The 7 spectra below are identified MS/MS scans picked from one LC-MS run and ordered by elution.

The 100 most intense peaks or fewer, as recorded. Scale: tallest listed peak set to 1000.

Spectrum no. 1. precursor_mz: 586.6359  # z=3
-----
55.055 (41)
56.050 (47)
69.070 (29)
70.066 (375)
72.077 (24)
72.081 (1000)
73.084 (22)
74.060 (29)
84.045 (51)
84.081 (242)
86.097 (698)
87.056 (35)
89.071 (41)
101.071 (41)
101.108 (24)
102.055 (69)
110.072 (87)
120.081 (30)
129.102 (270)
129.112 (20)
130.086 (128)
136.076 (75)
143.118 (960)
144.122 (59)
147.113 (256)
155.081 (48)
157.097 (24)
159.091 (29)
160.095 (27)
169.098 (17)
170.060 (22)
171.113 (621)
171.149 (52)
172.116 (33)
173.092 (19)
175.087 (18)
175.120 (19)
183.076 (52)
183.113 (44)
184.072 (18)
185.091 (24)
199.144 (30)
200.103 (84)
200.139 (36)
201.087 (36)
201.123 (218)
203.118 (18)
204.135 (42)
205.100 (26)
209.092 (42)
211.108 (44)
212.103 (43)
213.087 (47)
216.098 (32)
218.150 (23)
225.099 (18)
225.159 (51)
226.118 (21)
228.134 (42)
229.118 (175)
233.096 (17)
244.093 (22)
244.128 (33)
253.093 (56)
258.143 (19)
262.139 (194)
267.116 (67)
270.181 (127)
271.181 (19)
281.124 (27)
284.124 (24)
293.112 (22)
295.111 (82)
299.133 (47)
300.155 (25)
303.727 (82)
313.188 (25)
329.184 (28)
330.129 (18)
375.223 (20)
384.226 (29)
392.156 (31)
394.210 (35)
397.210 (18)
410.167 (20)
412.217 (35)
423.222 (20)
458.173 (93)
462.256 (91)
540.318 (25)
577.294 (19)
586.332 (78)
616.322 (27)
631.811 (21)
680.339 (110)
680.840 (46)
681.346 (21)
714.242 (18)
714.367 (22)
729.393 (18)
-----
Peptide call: AVVEPGGSIKDQDSIDK
Match confidence: secure
Modifications: none
Chemical formula: C74H124N20O29
Protein's organism: Fructobacillus tropaeoli
Measured neutral mass: 1756.886 Da
Stretches of unproven order: A1-V2, G6-D13
Marked peaks:
Imm-P	70.066
Imm-V	72.081
Imm-V iso1	73.084
y(1) 2+	74.060
Imm-E-H2O	84.045
Imm-K-NH3	84.081
Imm-L/I	86.097
Imm-Q	101.071
Imm-K	101.108
Imm-E	102.055
y(1)-H2O	129.102
y(1)-NH3	130.086
a(2)	143.118
a(2) iso1	144.122
y(1)	147.113
internal-PG	155.081
b(2)	171.113
internal-VV-CO	171.149
b(2) iso1	172.116
internal-SI-H2O	183.113
internal-VV	199.144
internal-SI	201.123
internal-VE-H2O	211.108
internal-PGG	212.103
internal-DQ-CO	216.098
internal-VE	229.118
internal-DQ	244.093
y(2)-H2O	244.128
internal-GSI	258.143
y(2)	262.139
b(3)	270.181
internal-EPG	284.124
internal-PGGS	299.133
y(3)	375.223
internal-PGGSI	412.217
y(4)	462.256
internal-PGGSIK	540.318
y(12) 2+	631.811
y(13) 2+	680.339
y(13) 2+ iso1	680.840
y(13) 2+ iso2	681.346

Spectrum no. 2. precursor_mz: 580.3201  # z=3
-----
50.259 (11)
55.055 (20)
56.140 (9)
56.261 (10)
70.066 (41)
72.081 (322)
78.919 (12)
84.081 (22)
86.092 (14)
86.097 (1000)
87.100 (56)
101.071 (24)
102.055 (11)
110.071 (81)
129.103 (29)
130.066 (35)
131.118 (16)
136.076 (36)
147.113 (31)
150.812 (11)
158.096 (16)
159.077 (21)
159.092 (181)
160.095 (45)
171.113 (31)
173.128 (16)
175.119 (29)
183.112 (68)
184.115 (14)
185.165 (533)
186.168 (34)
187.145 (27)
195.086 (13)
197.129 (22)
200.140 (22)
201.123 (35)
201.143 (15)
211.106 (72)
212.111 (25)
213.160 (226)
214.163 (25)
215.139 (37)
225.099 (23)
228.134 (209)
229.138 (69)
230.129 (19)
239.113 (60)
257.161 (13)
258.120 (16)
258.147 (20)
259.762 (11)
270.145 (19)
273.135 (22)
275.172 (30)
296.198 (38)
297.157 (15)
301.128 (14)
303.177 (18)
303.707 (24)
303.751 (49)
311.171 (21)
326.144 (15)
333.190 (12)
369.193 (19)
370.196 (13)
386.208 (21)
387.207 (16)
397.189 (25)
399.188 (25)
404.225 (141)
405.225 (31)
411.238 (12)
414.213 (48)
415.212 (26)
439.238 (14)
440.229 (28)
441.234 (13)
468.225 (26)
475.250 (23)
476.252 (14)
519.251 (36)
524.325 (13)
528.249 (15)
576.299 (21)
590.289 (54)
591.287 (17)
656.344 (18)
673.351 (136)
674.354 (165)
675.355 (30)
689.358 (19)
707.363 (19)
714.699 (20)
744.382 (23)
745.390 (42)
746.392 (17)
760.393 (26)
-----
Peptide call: LVITVTHSQAVADAGTR
Match confidence: secure
Modifications: none
Chemical formula: C74H127N23O25
Measured neutral mass: 1737.938 Da
Stretches of unproven order: L1-V2, T4-Q9, G15-T16
Marked peaks:
Imm-V	72.081
Imm-L/I	86.097
Imm-L/I iso1	87.100
Imm-Q	101.071
Imm-H	110.071
internal-GT	159.077
internal-AV	171.113
internal-TV-CO	173.128
y(1)	175.119
internal-TV-H2O	183.112
internal-TV-H2O iso1	184.115
a(2)	185.165
a(2) iso1	186.168
internal-IT-CO	187.145
internal-IT-H2O	197.129
internal-TV	201.123
b(2)	213.160
b(2) iso1	214.163
internal-IT	215.139
internal-HS	225.099
internal-TH	239.113
internal-THS	326.144
y(3)	333.190
y(4)	404.225
y(4) iso1	405.225
y(5)	519.251
y(6)	590.289
y(6) iso1	591.287
y(7)	689.358
y(14) 2+	707.363
y(8)	760.393

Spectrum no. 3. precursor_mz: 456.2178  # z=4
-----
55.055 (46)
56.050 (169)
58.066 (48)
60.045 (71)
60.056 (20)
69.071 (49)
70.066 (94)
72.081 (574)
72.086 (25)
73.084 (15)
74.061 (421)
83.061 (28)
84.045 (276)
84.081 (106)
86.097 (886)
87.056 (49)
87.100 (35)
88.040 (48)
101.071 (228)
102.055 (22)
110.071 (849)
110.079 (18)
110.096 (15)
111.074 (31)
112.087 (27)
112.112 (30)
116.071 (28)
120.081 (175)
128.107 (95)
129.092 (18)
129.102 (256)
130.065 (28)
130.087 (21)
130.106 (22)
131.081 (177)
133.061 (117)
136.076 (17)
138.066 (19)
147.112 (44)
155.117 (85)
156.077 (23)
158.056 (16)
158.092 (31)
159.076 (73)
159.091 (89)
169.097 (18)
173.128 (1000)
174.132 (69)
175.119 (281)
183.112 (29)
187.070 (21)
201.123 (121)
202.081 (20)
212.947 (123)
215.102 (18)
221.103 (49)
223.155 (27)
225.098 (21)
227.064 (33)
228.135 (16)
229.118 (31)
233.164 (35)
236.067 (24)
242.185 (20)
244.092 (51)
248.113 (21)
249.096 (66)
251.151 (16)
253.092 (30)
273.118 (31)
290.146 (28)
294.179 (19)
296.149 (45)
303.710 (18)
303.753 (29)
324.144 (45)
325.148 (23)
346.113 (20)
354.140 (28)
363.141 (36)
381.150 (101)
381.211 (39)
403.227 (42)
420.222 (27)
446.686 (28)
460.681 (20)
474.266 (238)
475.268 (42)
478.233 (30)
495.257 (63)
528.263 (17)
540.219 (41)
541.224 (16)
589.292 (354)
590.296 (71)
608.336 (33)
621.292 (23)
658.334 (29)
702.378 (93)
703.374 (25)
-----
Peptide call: TVDQHWTDHIDALDR
Match confidence: secure
Modifications: none
Chemical formula: C78H116N24O27
Protein's organism: Fructobacillus tropaeoli
Measured neutral mass: 1820.842 Da
Stretches of unproven order: T1-V2, D3-H5, T7-D8
Marked peaks:
Imm-V	72.081
Imm-V iso1	73.084
a(1)	74.061
Imm-Q-NH3	84.045
Imm-L/I	86.097
Imm-L/I iso1	87.100
Imm-D	88.040
Imm-Q	101.071
Imm-H	110.071
Imm-H iso1	111.074
Imm-R-NH3	112.087
y(1)-NH3	158.092
internal-DA-CO	159.076
Imm-W	159.091
a(2)	173.128
a(2) iso1	174.132
y(1)	175.119
b(2)-H2O	183.112
internal-DA	187.070
b(2)	201.123
internal-VD	215.102
internal-HI-CO	223.155
internal-DH-CO	225.098
internal-ID	229.118
internal-DQ	244.092
internal-HI	251.151
internal-DH	253.092
y(2)-NH3	273.118
y(2)	290.146
internal-HW-CO	296.149
internal-HW	324.144
internal-TDH	354.140
internal-DQH	381.150
y(3)	403.227
y(7) 2+	420.222
y(4)	474.266
y(4) iso1	475.268
y(9) 2+	528.263
internal-HWTD	540.219
internal-HWTD iso1	541.224
y(5)	589.292
y(5) iso1	590.296
y(10) 2+	621.292
y(6)	702.378

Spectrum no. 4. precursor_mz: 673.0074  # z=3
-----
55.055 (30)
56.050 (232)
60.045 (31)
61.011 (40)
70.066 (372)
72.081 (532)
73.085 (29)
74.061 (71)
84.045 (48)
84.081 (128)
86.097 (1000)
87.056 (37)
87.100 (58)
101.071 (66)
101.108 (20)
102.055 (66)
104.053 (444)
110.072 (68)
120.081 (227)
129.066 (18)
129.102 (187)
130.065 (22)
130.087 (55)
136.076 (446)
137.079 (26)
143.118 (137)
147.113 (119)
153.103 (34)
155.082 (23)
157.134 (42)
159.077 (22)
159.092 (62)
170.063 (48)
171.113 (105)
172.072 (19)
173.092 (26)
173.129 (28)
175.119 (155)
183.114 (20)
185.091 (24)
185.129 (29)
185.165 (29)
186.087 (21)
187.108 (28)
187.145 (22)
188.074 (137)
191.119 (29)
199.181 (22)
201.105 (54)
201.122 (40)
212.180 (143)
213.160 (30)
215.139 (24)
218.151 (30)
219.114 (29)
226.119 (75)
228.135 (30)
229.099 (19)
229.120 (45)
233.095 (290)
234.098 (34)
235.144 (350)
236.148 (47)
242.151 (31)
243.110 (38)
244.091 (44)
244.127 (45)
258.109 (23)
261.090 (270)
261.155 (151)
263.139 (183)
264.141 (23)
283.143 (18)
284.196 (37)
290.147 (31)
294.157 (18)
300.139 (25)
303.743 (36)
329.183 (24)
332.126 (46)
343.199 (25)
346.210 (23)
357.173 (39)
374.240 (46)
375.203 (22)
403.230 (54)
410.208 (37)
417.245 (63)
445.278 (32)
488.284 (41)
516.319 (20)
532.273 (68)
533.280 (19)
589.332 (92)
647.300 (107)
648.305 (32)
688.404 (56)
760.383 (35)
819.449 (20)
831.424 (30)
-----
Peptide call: MEAGLTGVDHYLDVAALNK
Match confidence: probable
Modifications: none
Chemical formula: C88H141N23O29S
Measured neutral mass: 2016.000 Da
Stretches of unproven order: M1-E2, G4-V14
Marked peaks:
Imm-V	72.081
Imm-V iso1	73.085
y(1) 2+	74.061
Imm-E-H2O	84.045
Imm-K-NH3	84.081
Imm-L/I	86.097
Imm-N	87.056
Imm-L/I iso1	87.100
internal-AG-CO	101.071
Imm-K	101.108
Imm-E	102.055
Imm-M	104.053
Imm-H	110.072
internal-AG	129.066
y(1)-H2O	129.102
y(1)-NH3	130.087
Imm-Y	136.076
Imm-Y iso1	137.079
internal-GL-CO	143.118
y(1)	147.113
internal-AL-CO	157.134
internal-TG	159.077
internal-GL	171.113
internal-AL	185.129
internal-LT-CO	187.145
internal-LD-CO	201.122
internal-LT	215.139
internal-LN	228.135
internal-LD	229.120
a(2)	233.095
a(2) iso1	234.098
internal-AGL	242.151
y(2)-NH3	244.127
internal-EAG	258.109
b(2)	261.090
y(2)	261.155
internal-GLTG	329.183
b(3)	332.126
internal-AGLT	343.199
y(3)	374.240
y(4)	445.278
y(5)	516.319
Further peaks fit a co-eluting peptide: VYFAGNAM(ox)SPMALDELDR [z=3] - y(1) 175.119, b(2) 263.139, y(2) 290.147, y(3) 403.230, b(3) 410.208, y(4) 532.273, y(5) 647.300, y(6) 760.383, y(7) 831.424

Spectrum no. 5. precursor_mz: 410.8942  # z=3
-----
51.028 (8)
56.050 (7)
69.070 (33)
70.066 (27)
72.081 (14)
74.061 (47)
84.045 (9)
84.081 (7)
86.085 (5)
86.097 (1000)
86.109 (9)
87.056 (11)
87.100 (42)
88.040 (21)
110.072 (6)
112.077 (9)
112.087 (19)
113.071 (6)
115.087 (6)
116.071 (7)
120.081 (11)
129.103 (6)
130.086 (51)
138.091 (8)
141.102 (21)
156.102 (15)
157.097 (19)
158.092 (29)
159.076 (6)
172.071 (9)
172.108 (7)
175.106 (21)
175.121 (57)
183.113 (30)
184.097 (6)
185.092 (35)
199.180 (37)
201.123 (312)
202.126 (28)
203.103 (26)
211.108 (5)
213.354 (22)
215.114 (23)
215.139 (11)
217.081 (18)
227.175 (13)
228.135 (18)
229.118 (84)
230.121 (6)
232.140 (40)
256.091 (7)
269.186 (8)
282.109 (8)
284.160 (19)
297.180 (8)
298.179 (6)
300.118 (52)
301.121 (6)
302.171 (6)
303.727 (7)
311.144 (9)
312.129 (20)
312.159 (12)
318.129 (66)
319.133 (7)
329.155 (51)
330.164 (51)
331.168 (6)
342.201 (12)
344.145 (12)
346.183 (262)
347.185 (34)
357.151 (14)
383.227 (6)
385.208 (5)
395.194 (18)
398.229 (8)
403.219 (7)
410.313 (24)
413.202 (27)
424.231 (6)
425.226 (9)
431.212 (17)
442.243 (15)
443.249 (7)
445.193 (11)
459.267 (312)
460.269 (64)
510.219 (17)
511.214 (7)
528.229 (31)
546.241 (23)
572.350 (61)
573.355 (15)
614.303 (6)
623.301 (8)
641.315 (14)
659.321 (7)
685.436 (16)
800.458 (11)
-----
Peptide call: DLTTDLLINGR
Match confidence: secure
Modifications: none
Chemical formula: C52H91N15O19
Protein's organism: Fructobacillus tropaeoli
Measured neutral mass: 1229.661 Da
Stretches of unproven order: D1-L2
Marked peaks:
Imm-T	74.061
Imm-L/I	86.097
Imm-N	87.056
Imm-L/I iso1	87.100
a(1)	88.040
Imm-R-NH3	112.087
y(1)-NH3	158.092
internal-NG	172.071
internal-TT-CO	175.106
y(1)	175.121
internal-TT-H2O	185.092
internal-LL-CO	199.180
a(2)	201.123
a(2) iso1	202.126
internal-TT	203.103
b(2)-H2O	211.108
y(2)-NH3	215.114
internal-LT	215.139
internal-TD	217.081
internal-LL	227.175
internal-IN	228.135
b(2)	229.118
b(2) iso1	230.121
y(2)	232.140
internal-TTD-H2O	300.118
internal-TTD-H2O iso1	301.121
a(3)	302.171
b(3)-H2O	312.159
internal-TTD	318.129
internal-TTD iso1	319.133
y(3)-NH3	329.155
b(3)	330.164
b(3) iso1	331.168
internal-DLL	342.201
y(3)	346.183
y(3) iso1	347.185
a(4)	403.219
b(4)-H2O	413.202
b(4)	431.212
y(4)-NH3	442.243
internal-TDLL	443.249
y(4)	459.267
y(4) iso1	460.269
b(5)-H2O	528.229
b(5)	546.241
y(5)	572.350
y(5) iso1	573.355
b(6)-H2O	641.315
b(6)	659.321
y(6)	685.436
y(7)	800.458

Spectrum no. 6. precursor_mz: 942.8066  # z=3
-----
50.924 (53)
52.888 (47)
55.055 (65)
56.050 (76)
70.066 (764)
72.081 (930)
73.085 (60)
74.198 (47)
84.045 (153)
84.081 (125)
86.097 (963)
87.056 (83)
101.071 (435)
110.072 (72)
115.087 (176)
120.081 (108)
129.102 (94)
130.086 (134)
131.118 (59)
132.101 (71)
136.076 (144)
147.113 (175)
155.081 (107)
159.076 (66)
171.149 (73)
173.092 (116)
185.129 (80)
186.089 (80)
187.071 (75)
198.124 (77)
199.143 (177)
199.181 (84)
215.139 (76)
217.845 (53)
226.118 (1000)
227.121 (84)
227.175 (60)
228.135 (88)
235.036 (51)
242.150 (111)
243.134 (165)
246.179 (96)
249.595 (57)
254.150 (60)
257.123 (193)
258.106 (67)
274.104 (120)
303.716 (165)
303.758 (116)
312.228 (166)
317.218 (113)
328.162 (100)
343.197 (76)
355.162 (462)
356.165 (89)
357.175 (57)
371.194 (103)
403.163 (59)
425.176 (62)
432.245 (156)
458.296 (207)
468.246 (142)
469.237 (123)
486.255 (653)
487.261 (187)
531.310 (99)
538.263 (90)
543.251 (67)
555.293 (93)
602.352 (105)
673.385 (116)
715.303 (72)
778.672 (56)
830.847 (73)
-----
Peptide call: AGQGQIDAATDANGVATALKNGEAAVDAVK
Match confidence: probable
Modifications: none
Chemical formula: C117H196N36O45
Protein's organism: Fructobacillus tropaeoli
Measured neutral mass: 2825.398 Da
Stretches of unproven order: A1-Q3, G4-I6, D7-E23
Marked peaks:
Imm-V	72.081
Imm-V iso1	73.085
Imm-E-H2O	84.045
Imm-K-NH3	84.081
Imm-L/I	86.097
Imm-N	87.056
a(2)	101.071
y(1)-H2O	129.102
y(1)-NH3	130.086
y(1)	147.113
internal-GVA	228.135
internal-AAV	242.150
y(2)	246.179
b(3)	257.123
internal-DAA	258.106
y(3)	317.218
internal-VATA	343.197
internal-QID	357.175
internal-IDAA	371.194
b(5)-NH3	425.176
y(4)	432.245
y(5)	531.310
b(6)-NH3	538.263
b(6)	555.293
y(6)	602.352
y(7)	673.385

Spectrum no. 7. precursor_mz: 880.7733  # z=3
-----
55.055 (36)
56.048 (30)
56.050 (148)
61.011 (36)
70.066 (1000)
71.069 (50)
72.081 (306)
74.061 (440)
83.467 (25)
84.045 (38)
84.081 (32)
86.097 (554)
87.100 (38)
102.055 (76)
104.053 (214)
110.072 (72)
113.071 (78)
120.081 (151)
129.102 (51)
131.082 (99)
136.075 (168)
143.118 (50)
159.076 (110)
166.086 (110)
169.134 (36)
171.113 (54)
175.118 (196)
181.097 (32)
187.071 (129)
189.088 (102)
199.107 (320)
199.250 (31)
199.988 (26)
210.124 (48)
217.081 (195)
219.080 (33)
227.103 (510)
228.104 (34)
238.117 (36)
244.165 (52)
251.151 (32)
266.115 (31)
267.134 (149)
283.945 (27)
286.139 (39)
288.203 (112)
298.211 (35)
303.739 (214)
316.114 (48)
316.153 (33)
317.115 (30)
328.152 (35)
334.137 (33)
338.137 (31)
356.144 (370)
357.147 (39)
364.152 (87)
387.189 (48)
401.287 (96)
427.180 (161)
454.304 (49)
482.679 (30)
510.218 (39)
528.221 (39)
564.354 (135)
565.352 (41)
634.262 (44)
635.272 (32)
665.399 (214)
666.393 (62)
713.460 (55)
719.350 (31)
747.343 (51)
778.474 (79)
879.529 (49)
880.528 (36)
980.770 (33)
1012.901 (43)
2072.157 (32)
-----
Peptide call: EGFYHLIDMAGTPEEATLTYIIR
Match confidence: probable
Modifications: none
Chemical formula: C120H182N28O37S
Protein's organism: Fructobacillus tropaeoli
Measured neutral mass: 2639.298 Da
Stretches of unproven order: E1-G2, Y4-H5, I7-T17
Marked peaks:
Imm-P	70.066
Imm-P iso1	71.069
Imm-T	74.061
Imm-E-H2O	84.045
Imm-L/I	86.097
Imm-L/I iso1	87.100
a(1)	102.055
Imm-M	104.053
Imm-H	110.072
Imm-F	120.081
Imm-Y	136.075
a(2)	159.076
internal-TP-CO	171.113
y(1)	175.118
internal-TP-H2O	181.097
b(2)	187.071
internal-TP	199.107
internal-PE	227.103
internal-PE iso1	228.104
internal-HL	251.151
y(2)	288.203
internal-TPE	328.152
b(3)	334.137
internal-PEE-H2O	338.137
internal-PEE	356.144
internal-PEE iso1	357.147
y(3)	401.287
internal-PEEA	427.180
y(4)	564.354
b(5)	634.262
y(5)	665.399
a(6)	719.350
b(6)	747.343
y(6)	778.474

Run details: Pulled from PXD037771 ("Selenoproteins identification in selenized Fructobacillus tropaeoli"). The specimen is from Fructobacillus tropaeoli. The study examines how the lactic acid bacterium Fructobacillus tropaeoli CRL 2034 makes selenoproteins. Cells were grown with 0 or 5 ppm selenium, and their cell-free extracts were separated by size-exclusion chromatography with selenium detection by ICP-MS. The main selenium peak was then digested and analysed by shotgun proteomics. Sample conditions: strain: CRL 2034; material: cell-free extract; medium: MRSf; time: 24 h growth; extract: size-exclusion chromatography selenium peak fraction, trypsin digest. The proteins were cleaved with trypsin. Peptides were fragmented with HCD and the spectra were recorded on Q Exactive HF.